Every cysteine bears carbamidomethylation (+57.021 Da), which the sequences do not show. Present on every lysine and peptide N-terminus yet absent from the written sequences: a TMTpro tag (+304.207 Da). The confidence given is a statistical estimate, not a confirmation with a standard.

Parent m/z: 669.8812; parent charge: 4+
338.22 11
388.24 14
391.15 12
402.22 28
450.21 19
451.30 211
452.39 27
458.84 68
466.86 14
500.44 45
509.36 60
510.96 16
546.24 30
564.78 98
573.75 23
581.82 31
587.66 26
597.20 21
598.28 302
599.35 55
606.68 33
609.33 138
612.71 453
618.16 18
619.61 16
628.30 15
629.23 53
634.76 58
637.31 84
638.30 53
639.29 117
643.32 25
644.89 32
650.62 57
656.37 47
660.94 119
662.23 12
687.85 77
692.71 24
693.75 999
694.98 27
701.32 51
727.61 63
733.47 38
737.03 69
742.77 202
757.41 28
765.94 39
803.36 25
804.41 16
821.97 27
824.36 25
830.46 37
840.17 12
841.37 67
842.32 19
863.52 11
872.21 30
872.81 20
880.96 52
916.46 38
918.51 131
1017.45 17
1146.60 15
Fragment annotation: 598.28 is y2; 451.30 is y1; 918.51 is b11++; 564.78 is b8-H2O++; 637.31 is y5++; 841.37 is y4; 509.36 is b7++; 599.35 is y2 M+1; 880.96 is y9++; 765.94 is y7++; 916.46 is b6; 830.46 is y8++; 546.24 is b3; 452.39 is y1 M+1; 824.36 is y4-NH3; 803.36 is b5; 573.75 is b8++; 842.32 is y4 M+1; 804.41 is b5 M+1; 1146.60 is b8
Proposed peptide: AAVEQLTEEQKNEFK
Chance of being right: 99%
Precursor mass error: +0.2 ppm
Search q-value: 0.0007
Source protein: Troponin C, slow skeletal and cardiac muscles (TNNC1, P63316)
Organism: Homo sapiens

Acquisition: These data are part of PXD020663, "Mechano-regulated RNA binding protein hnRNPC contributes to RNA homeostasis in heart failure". The sample derives from Homo sapiens. Proteolytic enzyme: trypsin. These are CID spectra acquired on Orbitrap Fusion Lumos. Fragment tolerance: 0.5 m/z.